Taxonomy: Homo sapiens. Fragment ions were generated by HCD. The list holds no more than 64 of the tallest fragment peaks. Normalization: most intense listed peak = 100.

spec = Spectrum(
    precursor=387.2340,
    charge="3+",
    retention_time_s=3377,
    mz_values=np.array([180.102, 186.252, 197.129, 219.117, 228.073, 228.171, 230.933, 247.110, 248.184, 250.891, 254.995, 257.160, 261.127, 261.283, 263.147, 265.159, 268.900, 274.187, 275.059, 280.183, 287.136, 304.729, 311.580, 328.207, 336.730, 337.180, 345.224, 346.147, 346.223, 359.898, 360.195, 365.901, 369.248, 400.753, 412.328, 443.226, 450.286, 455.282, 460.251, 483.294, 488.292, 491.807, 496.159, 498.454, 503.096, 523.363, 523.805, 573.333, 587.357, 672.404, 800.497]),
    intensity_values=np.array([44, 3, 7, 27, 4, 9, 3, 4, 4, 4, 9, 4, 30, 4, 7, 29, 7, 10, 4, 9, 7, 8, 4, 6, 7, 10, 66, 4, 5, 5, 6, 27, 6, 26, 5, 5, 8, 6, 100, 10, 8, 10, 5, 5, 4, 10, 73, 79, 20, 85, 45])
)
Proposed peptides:
- LM(ox)VKVLDAVR (firm)
Formula: C51H94N14O14S
Bond coverage: 8 of 9
Source protein: Transthyretin (TTR, P02766)
Organism: Homo sapiens
Measured neutral mass: 1158.680 Da
Interpreted peaks:
274.187	y2
345.224	y3
460.251	y4
573.333	y5
672.404	y6
800.497	y7
400.753	y7++
450.286	y8++
523.805	y9++
261.127	b2
360.195	b3
488.292	b4
587.357	b5
257.160	y2-NH3
443.226	y4-NH3
491.807	y9-CH4SO++
197.129	b2-CH4SO
523.363	b5-CH4SO
365.901	p-CH4SO+++
219.117	int. M(ox)V-CO
228.171	int. VK
247.110	int. M(ox)V